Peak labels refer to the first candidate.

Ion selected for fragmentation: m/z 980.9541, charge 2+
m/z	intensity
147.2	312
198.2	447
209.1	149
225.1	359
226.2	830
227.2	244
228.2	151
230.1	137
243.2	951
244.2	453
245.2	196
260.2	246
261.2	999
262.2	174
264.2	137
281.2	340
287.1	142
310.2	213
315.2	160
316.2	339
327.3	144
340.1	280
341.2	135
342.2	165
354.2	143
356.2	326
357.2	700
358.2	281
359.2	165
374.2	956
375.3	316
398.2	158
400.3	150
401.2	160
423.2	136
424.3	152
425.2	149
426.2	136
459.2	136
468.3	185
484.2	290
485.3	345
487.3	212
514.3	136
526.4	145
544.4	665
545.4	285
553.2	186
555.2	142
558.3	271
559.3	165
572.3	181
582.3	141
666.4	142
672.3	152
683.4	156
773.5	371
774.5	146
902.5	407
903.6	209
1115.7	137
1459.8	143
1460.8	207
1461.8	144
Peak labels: 147.2 -> y1 | 261.2 -> y2 | 487.3 -> y4 | 544.4 -> y5 | 773.5 -> y7 | 902.5 -> y8 | 1115.7 -> y10 | 558.3 -> y10++ | 1459.8 -> y13 | 243.2 -> b2 | 526.4 -> y5-H2O | 225.1 -> b2-H2O | 226.2 -> b2-NH3 | 357.2 -> b3-NH3 | 484.2 -> b4-H2O | 485.3 -> b4-NH3 | 572.3 -> b5-NH3 | 356.2 -> b3-H2O or y3-H2O | 374.2 -> b3 or y3 | 545.4 -> y5 13C | 774.5 -> y7 13C | 903.6 -> y8 13C
Possible sequences:
1. QNMQSEQNVENDGLLNK	high, 99%
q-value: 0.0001
From protein: DnaJ homolog l(2)tid, mitochondrial (LOC411359, A0A7M7H7L3)
Residues: 466-482
Observed mass: 1959.894 Da
Residues whose order the peaks leave open: Q1-N2, M3-Q4, S5-Q7, N8-V9, N11-D12

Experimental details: The analysed material came from Apis mellifera. Conditions of this sample: material: hemocytes; extract: cell-surface tryptic shaving peptides. Proteins were proteolysed with trypsin. Acquisition: HCD on Orbitrap Exploris 240. Expect fragment mass errors of up to 0.5 m/z.